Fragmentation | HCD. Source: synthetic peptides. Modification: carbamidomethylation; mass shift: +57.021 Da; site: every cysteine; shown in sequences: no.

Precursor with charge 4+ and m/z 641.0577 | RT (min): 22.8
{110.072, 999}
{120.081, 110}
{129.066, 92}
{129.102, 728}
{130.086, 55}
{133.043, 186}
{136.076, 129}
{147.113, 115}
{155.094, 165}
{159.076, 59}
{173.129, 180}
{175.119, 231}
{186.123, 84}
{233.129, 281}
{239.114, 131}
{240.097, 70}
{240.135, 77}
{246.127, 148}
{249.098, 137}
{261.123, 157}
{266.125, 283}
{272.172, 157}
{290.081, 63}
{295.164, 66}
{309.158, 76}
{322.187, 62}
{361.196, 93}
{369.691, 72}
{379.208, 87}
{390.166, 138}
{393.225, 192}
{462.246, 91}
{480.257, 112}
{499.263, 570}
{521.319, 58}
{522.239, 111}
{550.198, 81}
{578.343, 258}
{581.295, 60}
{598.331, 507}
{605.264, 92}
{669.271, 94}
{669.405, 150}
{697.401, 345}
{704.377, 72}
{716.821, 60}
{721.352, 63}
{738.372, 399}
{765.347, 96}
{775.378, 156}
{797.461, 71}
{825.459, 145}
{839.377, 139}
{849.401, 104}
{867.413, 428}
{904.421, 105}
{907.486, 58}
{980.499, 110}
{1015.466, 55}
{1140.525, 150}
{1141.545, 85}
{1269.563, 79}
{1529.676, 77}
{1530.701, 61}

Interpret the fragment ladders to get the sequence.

The precursor is at m/z 641.0577, its charge is 4+, and its neutral mass is 2560.202 Da.

y ladder as read from the C-terminus, with water plus a proton (19.018) as the base:
y1 175.119: +156.101 = R
y2 322.187: +147.068 = F
y3 393.225: +71.038 = A
y4 521.319: +128.094 = K
y5 578.343: +57.024 = G
y6 738.372: +160.029 = C(+57.02)
y7 867.413: +129.041 = E
y8 980.499: +113.086 = L/I
y9 1140.525: +160.026 = C(+57.02)
y10 1269.563: +129.038 = E
y12 1529.676: +260.113 = a mass that would fit L/I + M(+15.99), or P + Y
Remaining mass between the last y ion and MH+: 1031.53 = an unassigned stretch

b ladder (N-terminus first), start = proton (1.007):
b2 266.125: +265.118 = a mass that would fit H + Q
b3 379.208: +113.083 = L/I
b4 480.257: +101.049 = T
b 775.378: +295.121 = an unassigned stretch
b 904.421: +129.043 = E

Joining the ladders at b 904.421 and y 1529.676: 128.12 = K

Result: [gap 265.118]LT[gap 295.121]EK[gap 260.113]ECLECGKAFR, incomplete where a mass is shown. I and L are not distinguished.

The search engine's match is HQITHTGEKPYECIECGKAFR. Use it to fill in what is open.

265.118: HQ, 265.117 by calculation
295.121: HTG, 295.128 by calculation
260.113: PY, 260.116 by calculation
Calculated mass 2560.195 Da; observed 2560.202 Da.

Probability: 0.99
Fragment ions: {"immonium H": 110.072, "y7": 867.413, "y6": 738.372, "b2": 266.125, "PY-CO internal": 233.129, "y5": 578.343, "y1": 175.119, "y3": 393.225, "immonium C(cam)": 133.043, "PY internal": 261.123, "b7": 775.378, "y9": 1140.525, "PYE internal": 390.166, "b2-NH3": 249.098, "TH internal": 239.114, "immonium Y": 136.076, "b4": 480.257, "y8": 980.499, "immonium F": 120.081, "b8": 904.421, "y7-H2O": 849.401, "y12++": 765.347, "b3-H2O": 361.196, "b4-H2O": 462.246, "b3": 379.208, "GK internal": 186.123, "PYEC internal": 550.198, "y10": 1269.563, "y12": 1529.676, "b5++": 309.158, "y6++": 369.691, "y6-NH3": 721.352, "EC internal": 290.081, "y2": 322.187, "y11++": 716.821, "TG internal": 159.076, "y4": 521.319}